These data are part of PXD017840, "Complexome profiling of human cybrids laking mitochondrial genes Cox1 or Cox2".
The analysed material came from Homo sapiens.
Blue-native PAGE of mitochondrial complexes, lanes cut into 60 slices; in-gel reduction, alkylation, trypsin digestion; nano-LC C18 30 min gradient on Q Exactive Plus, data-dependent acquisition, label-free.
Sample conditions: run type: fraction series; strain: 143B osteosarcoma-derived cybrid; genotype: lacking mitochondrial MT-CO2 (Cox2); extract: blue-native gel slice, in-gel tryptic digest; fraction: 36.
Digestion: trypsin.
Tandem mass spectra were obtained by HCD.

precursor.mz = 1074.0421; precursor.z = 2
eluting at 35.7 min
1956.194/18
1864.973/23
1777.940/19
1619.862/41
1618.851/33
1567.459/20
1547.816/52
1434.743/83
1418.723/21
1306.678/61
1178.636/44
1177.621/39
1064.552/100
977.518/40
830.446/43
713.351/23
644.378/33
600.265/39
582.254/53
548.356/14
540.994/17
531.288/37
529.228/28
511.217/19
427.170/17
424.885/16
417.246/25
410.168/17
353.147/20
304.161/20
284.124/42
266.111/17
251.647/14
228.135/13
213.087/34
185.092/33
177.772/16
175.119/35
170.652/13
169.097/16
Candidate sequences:
1. DPASGTALQEISFWLNLER (prob. 0.99)
Mass error: +0.1 ppm | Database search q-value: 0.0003 | From protein: Cytoplasmic dynein 1 heavy chain 1 (DYNC1H1, Q14204) | Location: 265-283
Identified fragments:
int. PA: 169.097
y1+: 175.119
a2+: 185.092
b2+: 213.087
int. LN: 228.135
b3-H2O+: 266.111
b3+: 284.124
y2+: 304.161
b4-H2O+: 353.147
b5-H2O+: 410.168
y3+: 417.246
b6-H2O+: 511.217
b6+: 529.228
y4+: 531.288
b7-H2O+: 582.254
b7+: 600.265
y5+: 644.378
b8+: 713.351
y6+: 830.446
y7+: 977.518
y8+: 1064.552
y9+: 1177.621
y10+: 1306.678
y11+: 1434.743
y12+: 1547.816
y13+: 1618.851
y13+ isotope: 1619.862